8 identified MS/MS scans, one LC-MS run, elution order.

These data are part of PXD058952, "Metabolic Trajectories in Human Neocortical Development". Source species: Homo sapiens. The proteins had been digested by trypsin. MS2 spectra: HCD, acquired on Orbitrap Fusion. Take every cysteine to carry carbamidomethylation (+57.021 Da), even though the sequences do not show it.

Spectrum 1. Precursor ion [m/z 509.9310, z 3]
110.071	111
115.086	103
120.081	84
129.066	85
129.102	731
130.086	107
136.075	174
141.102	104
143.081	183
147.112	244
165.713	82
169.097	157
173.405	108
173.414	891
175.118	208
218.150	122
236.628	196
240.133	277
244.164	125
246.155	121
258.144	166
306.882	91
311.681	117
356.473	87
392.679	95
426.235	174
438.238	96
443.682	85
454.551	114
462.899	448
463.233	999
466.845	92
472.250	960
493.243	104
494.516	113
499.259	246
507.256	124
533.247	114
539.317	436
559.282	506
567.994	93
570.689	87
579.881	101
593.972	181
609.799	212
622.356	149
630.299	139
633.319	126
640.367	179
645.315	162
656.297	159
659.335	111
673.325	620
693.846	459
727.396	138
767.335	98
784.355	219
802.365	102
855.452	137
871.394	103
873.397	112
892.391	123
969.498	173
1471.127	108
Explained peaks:
| m/z | ion |
|---|---|
| 175.118 | y1 +R |
| 246.155 | y2 +A |
| 472.250 | y4 +PE |
| 236.628 | y4^2 |
| 559.282 | y5 +S |
| 673.325 | y6 +N |
| 258.144 | b2 +KE |
| 426.235 | b4 +PA |
| 539.317 | b5 +I |
| 640.367 | b6 +T |
| 727.396 | b7 +S |
| 855.452 | b8 +Q |
| 969.498 | b9 +N |
| 656.297 | y6-NH3 |
| 784.355 | y7-NH3 |
| 392.679 | y7-NH3^2 |
| 871.394 | y8-NH3 |
| 240.133 | b2-H2O |
| 169.097 | b3-H2O^2 |
| 622.356 | b6-H2O |
| 311.681 | b6-H2O^2 |
Peptide candidates: {"KEPAITSQNSPEAR": 0.99}

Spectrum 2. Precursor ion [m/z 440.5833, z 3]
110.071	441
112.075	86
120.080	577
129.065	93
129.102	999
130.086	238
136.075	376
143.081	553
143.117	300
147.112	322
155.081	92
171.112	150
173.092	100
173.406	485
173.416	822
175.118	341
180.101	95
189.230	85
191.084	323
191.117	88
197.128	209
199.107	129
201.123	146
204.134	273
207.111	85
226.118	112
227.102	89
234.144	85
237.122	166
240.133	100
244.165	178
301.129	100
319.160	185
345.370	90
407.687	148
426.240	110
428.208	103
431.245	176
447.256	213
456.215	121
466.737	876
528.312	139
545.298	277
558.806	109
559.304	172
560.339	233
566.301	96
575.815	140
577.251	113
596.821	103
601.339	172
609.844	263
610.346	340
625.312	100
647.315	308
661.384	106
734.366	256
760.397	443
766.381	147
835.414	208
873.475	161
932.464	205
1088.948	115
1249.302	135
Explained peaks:
| m/z | ion |
|---|---|
| 147.112 | y1 +K |
| 204.134 | y2 +G |
| 319.160 | y3 +D |
| 447.256 | y4 +K |
| 560.339 | y5 +I |
| 528.312 | y9^2 |
| 609.844 | y10^2 +Y |
| 647.315 | b5 |
| 760.397 | b6 +L |
| 873.475 | b7 +I |
| 558.806 | b9^2 +KD |
| 129.102 | y1-H2O |
| 130.086 | y1-NH3 |
| 237.122 | a2 |
| 136.075 | immonium Y |
| 610.346 | y10^2 13C |
Peptide candidates: {"TYRPELIKDGK": 0.99}

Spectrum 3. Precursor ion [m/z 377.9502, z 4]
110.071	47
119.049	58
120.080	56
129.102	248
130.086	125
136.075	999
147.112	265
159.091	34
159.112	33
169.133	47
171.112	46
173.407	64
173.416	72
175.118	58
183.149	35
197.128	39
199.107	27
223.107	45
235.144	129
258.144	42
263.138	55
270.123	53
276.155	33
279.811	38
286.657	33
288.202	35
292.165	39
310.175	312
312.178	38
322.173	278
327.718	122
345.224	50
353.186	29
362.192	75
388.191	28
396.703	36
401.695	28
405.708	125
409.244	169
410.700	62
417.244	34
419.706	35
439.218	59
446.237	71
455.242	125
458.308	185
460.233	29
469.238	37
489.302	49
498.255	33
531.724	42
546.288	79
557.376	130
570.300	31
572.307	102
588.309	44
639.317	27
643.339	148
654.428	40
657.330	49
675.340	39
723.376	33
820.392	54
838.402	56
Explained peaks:
| m/z | ion |
|---|---|
| 147.112 | y1 +K |
| 310.175 | y2 +Y |
| 409.244 | y3 +V |
| 572.307 | y4 +Y |
| 286.657 | y4^2 |
| 588.309 | b5 |
| 838.402 | b7 +YS |
| 419.706 | b7^2 |
| 469.238 | b8^2 +V |
| 129.102 | y1-H2O |
| 130.086 | y1-NH3 |
| 292.165 | y2-H2O |
| 570.300 | b5-H2O |
| 820.392 | b7-H2O |
| 410.700 | b7-H2O^2 |
| 460.233 | b8-H2O^2 |
| 235.144 | int. VY-CO |
| 258.144 | int. KE |
| 263.138 | int. VY |
| 136.075 | immonium Y |
Peptide candidates: {"SRKESYSVYVYK": 0.98}

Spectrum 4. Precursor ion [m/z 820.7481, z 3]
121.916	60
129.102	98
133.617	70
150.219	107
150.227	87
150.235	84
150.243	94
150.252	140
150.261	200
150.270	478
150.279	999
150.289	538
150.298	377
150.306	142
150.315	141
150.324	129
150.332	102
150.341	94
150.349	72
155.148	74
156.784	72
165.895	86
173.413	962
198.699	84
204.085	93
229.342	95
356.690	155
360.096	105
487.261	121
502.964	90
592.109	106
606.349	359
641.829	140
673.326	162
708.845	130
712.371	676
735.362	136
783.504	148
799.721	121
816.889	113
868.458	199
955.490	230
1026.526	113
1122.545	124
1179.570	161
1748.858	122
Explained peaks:
| m/z | ion |
|---|---|
| 487.261 | y5 |
| 712.371 | y7 +PQ |
| 356.690 | y7^2 |
| 868.458 | y9 +GV |
| 955.490 | y10 +S |
| 1026.526 | y11 +A |
| 1122.545 | b11 |
| 1179.570 | b12 +G |
| 1748.858 | b19 |
| 673.326 | b14-H2O^2 |
| 708.845 | b15-H2O^2 |
| 816.889 | b18-NH3^2 |
Peptide candidates: {"RPAPAQEAATEGPSAASGVPQTGPGR": 0.90}

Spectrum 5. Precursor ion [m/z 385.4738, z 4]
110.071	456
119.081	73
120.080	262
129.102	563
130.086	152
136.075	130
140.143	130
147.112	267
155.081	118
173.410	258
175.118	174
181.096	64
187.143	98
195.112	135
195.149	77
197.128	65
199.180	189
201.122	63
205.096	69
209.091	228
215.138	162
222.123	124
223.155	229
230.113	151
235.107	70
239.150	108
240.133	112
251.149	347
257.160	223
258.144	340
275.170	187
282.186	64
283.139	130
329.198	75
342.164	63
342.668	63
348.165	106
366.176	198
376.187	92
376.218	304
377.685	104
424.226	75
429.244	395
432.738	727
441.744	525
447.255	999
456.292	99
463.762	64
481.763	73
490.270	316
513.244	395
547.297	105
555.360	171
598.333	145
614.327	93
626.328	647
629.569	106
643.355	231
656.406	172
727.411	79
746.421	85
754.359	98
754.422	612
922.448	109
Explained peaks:
| m/z | ion |
|---|---|
| 147.112 | y1 +K |
| 275.170 | y2 +Q |
| 376.218 | y3 +T |
| 447.255 | y4 +A |
| 329.198 | y6^2 +PL |
| 251.149 | b2 +HL |
| 366.176 | b3 +D |
| 513.244 | b4 +F |
| 626.328 | b5 +L |
| 754.422 | b6 +K |
| 441.744 | b7^2 +Q |
| 490.270 | b8^2 +P |
| 129.102 | y1-H2O |
| 130.086 | y1-NH3 |
| 257.160 | y2-H2O |
| 258.144 | y2-NH3 |
| 429.244 | y4-H2O |
| 348.165 | b3-H2O |
| 432.738 | b7-H2O^2 |
| 223.155 | a2 |
| 598.333 | a5 |
| 230.113 | int. TQ |
| 376.187 | int. LDF |
| 110.071 | immonium H |
| 120.080 | immonium F |
Peptide candidates: {"HLDFLKQPLATQK": 0.99}

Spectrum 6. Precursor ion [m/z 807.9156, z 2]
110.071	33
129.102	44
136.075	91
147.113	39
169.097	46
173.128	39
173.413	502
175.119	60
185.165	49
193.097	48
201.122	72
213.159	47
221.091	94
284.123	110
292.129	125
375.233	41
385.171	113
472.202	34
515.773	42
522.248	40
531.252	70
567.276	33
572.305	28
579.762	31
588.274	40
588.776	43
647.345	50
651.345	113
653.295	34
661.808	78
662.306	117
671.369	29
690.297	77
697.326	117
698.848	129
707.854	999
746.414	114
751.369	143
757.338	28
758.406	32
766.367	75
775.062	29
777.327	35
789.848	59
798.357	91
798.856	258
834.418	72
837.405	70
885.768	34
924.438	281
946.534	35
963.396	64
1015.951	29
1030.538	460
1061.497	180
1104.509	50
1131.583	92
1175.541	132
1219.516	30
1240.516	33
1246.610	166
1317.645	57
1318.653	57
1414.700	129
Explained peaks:
| m/z | ion |
|---|---|
| 147.113 | y1 +K |
| 834.418 | y8 |
| 1030.538 | y10 +PV |
| 515.773 | y10^2 |
| 1131.583 | y11 +T |
| 1246.610 | y12 +D |
| 1317.645 | y13 +A |
| 1414.700 | y14 +P |
| 707.854 | y14^2 |
| 751.369 | y15^2 +S |
| 201.122 | b2 +IS |
| 129.102 | y1-H2O |
| 698.848 | y14-H2O^2 |
| 567.276 | b6-H2O |
| 173.128 | a2 |
| 284.123 | int. PAD |
| 385.171 | int. PADT |
| 1318.653 | y13 13C |
Peptide candidates: {"ISPADTPVSESSSPLK": 0.99}
Looks chimeric with: GYAFNHSADFETVR/2 at m/z 807.37, with y1 175.119, b2 221.091, b3 292.129, y3 375.233, y5 651.345, b6 690.297, y6 766.367, b7 777.327, y7 837.405, y8 924.438, b9 963.396, y9 1061.497, y10 1175.541

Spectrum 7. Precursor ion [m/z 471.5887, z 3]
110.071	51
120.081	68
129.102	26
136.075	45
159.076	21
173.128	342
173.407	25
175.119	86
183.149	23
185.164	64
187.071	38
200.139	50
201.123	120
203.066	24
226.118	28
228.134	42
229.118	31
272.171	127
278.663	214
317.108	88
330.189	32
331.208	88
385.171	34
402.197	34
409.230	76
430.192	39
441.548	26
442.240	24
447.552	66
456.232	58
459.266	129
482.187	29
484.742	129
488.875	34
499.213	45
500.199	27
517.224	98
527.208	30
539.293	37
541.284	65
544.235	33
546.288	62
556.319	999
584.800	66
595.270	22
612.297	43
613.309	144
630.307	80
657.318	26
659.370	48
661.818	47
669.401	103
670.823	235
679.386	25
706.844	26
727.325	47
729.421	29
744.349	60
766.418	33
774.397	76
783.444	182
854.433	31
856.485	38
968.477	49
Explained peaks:
| m/z | ion |
|---|---|
| 175.119 | y1 +R |
| 331.208 | y3 +GV |
| 459.266 | y4 +Q |
| 556.319 | y5 +P |
| 278.663 | y5^2 |
| 669.401 | y6 +L |
| 783.444 | y7 +N |
| 201.123 | b2 +SL |
| 517.224 | b5 +SDN |
| 630.307 | b6 +I |
| 744.349 | b7 +N |
| 442.240 | y4-NH3 |
| 539.293 | y5-NH3 |
| 766.418 | y7-NH3 |
| 385.171 | b4-H2O |
| 499.213 | b5-H2O |
| 500.199 | b5-NH3 |
| 612.297 | b6-H2O |
| 727.325 | b7-NH3 |
| 173.128 | a2 |
| 200.139 | int. NI-CO |
| 203.066 | int. SD |
| 226.118 | int. PQ |
| 228.134 | int. NI |
| 317.108 | int. SDN |
| 430.192 | int. LSDN |
Peptide candidates: {"SLSDNINLPQGVR": 0.99}

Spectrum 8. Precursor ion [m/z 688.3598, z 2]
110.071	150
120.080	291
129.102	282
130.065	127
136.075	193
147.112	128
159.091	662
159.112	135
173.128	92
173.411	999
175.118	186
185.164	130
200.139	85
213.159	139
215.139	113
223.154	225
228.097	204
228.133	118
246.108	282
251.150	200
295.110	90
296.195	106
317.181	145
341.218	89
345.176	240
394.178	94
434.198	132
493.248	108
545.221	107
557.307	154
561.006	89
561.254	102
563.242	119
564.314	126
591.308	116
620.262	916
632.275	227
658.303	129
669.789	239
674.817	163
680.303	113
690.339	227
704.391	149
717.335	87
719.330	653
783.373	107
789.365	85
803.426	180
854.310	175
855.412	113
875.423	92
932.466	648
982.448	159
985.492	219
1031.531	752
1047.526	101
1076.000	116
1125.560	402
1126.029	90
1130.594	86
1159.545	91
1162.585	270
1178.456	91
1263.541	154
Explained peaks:
| m/z | ion |
|---|---|
| 175.118 | y1 +R |
| 690.339 | y6 |
| 803.426 | y7 +L |
| 932.466 | y8 +E |
| 1031.531 | y9 +V |
| 1130.594 | y10 +V |
| 246.108 | b3 +SSA |
| 345.176 | b4 +V |
| 557.307 | y5-H2O |
| 228.097 | b3-H2O |
| 317.181 | a4 |
Peptide candidates: {"SSAVVELDLEGTR": 0.99}